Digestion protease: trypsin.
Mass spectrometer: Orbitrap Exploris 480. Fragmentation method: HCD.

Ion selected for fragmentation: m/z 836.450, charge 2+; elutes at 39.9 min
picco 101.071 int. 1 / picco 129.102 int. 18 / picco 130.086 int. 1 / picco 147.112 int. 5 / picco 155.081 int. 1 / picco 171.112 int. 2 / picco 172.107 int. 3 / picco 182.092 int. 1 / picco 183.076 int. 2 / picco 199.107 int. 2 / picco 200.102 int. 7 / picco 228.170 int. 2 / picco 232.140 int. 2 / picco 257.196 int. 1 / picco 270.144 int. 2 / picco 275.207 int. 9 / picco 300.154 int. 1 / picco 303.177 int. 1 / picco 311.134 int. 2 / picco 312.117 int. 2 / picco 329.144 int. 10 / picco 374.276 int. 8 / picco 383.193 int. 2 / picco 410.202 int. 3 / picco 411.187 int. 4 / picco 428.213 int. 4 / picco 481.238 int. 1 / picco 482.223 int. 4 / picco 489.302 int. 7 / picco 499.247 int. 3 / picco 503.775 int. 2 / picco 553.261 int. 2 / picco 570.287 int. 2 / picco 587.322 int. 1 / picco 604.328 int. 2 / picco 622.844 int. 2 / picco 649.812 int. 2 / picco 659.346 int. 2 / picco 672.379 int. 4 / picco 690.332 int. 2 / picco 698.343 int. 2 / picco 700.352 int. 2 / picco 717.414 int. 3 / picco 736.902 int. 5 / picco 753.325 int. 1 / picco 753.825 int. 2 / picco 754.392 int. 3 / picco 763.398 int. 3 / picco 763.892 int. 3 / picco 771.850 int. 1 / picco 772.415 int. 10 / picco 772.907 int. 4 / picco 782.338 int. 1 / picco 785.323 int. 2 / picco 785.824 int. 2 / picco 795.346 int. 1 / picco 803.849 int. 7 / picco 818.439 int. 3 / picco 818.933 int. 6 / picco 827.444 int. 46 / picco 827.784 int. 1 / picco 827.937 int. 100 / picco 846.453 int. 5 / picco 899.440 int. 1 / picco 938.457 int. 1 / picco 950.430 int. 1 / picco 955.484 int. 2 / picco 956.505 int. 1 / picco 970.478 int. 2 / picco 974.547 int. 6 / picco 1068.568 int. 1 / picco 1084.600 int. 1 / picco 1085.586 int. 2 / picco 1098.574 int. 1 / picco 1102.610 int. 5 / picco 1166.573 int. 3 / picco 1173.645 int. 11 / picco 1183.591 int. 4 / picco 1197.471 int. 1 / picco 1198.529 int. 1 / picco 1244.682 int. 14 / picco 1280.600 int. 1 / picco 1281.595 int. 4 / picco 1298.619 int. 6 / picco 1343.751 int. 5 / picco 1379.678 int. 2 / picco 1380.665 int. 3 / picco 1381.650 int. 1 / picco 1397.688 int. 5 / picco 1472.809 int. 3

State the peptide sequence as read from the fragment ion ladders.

With a charge of 2+, the precursor at m/z 836.450 amounts to 1670.885 Da as a neutral molecule.

Reading from the C-terminal end, the y series starts at water plus a proton (19.018):
y1 147.112: +128.094 = K
y2 275.207: +128.095 = K
y3 374.276: +99.069 = V
y4 489.302: +115.026 = D
y5 604.328: +115.026 = D
y6 717.414: +113.086 = L/I
y7 846.453: +129.039 = E
y8 974.547: +128.094 = K
y9 1102.610: +128.063 = Q
y10 1173.645: +71.035 = A
y11 1244.682: +71.037 = A
y12 1343.751: +99.069 = V
Gap between the last y ion and the whole peptide (MH+): 328.14 = an unresolved gap

For the b series, read from the N-terminus and start from a proton (1.007):
b2 200.102: +199.095 = a gap, perhaps A + Q
b3 329.144: +129.042 = E
b4 428.213: +99.069 = V
b5 499.247: +71.034 = A
b6 570.287: +71.040 = A
b7 698.343: +128.056 = Q
b9 955.484: +257.141 = a gap, perhaps E + K, or R + T
b10 1068.568: +113.084 = L/I
b11 1183.591: +115.023 = D
b12 1298.619: +115.028 = D
b13 1397.688: +99.069 = V
Delta mass, final b ion to full peptide (MH+ minus water): 256.19 = a gap consistent with K + K

That gives <199.095>EVAAQKELDDVKK; these steps do not settle the rest. Read L as L or I.

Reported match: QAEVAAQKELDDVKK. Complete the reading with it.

199.095: QA, 199.096 by calculation
Peptide mass: 1670.884 Da (calculated).

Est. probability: 99%
Explained peaks: 147.112 y1, 275.207 y2, 374.276 y3, 489.302 y4, 604.328 y5, 717.414 y6, 846.453 y7, 974.547 y8, 1102.610 y9, 1173.645 y10, 587.322 y10^2+, 1244.682 y11, 622.844 y11^2+, 1343.751 y12, 672.379 y12^2+, 736.902 y13^2+, 772.415 y14^2+, 200.102 b2, 329.144 b3, 428.213 b4, 499.247 b5, 570.287 b6, 698.343 b7, 955.484 b9, 1068.568 b10, 1183.591 b11, 1298.619 b12, 649.812 b12^2+, 1397.688 b13, 763.398 b14^2+, 129.102 y1-H2O, 130.086 y1-NH3, 257.196 y2-H2O, 1084.600 y9-H2O, 1085.586 y9-NH3, 182.092 b2-H2O, 183.076 b2-NH3, 311.134 b3-H2O, 312.117 b3-NH3, 410.202 b4-H2O, 411.187 b4-NH3, 481.238 b5-H2O, 482.223 b5-NH3, 553.261 b6-NH3, 938.457 b9-NH3, 1166.573 b11-NH3, 1280.600 b12-H2O, 1281.595 b12-NH3, 1379.678 b13-H2O, 1380.665 b13-NH3, 754.392 b14-H2O^2+, 101.071 a1, 172.107 a2, 827.444 parent-H2O^2+, 827.937 parent-NH3^2+, 171.112 internal VA, 228.170 internal VK, 300.154 internal AEV
Apparently also in the isolation window: TPAGM(+15.99)SC(+57.02)GSM(+15.99)GPTTAGR (2+, m/z 835.85): 199.107 b2, 232.140 y2, 270.144 b3, 303.177 y3, 659.346 y7, 950.430 y10